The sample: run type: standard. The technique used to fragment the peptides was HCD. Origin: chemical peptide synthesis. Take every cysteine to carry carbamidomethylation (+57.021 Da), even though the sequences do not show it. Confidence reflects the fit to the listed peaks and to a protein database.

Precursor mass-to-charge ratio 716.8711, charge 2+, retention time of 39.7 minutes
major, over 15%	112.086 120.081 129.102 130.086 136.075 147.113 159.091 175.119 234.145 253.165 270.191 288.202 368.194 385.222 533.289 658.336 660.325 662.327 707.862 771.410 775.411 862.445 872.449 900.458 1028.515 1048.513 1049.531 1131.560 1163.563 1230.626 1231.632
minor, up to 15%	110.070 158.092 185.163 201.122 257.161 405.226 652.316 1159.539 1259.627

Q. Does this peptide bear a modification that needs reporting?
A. Negative.

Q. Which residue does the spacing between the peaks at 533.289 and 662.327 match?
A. A residue mass of 129.043, that of glutamate (E), matches the observed gap of 129.038.

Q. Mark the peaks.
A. y1 +R = 175.119 | y3 +MV = 405.226 | y4 +Q = 533.289 | y5 +E = 662.327 | y6 +L = 775.411 | y7 +S = 862.445 | y8 +W = 1048.513 | y9 +D = 1163.563 | y10^2+ +R = 660.325 | b2 +LR = 270.191 | b3 +D = 385.222 | b5 +WS = 658.336 | b6 +L = 771.410 | b7 +E = 900.458 | b8 +Q = 1028.515 | b9 +M = 1159.539 | y1-NH3 = 158.092 | y2-NH3 = 257.161 | b2-NH3 = 253.165 | b3-NH3 = 368.194 | a9 = 1131.560 | prec-H2O^2+ = 707.862 | int SL = 201.122 | R-NH3 immonium = 112.086 | W immonium = 159.091

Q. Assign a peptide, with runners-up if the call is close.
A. LRDWSLEQMVR (prob. 99%)

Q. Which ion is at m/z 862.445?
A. The peak at m/z 862.445 comes from y7, that is, the last 7 residues (SLEQMVR), charge 1+.

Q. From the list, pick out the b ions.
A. b2, b3, b5, b6, b7, b8 and b9.

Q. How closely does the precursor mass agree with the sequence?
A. -1.1 ppm, based on a calculated m/z of 716.8719.

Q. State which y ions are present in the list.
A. y1, y3, y4, y5, y6, y7, y8, y9 and y10.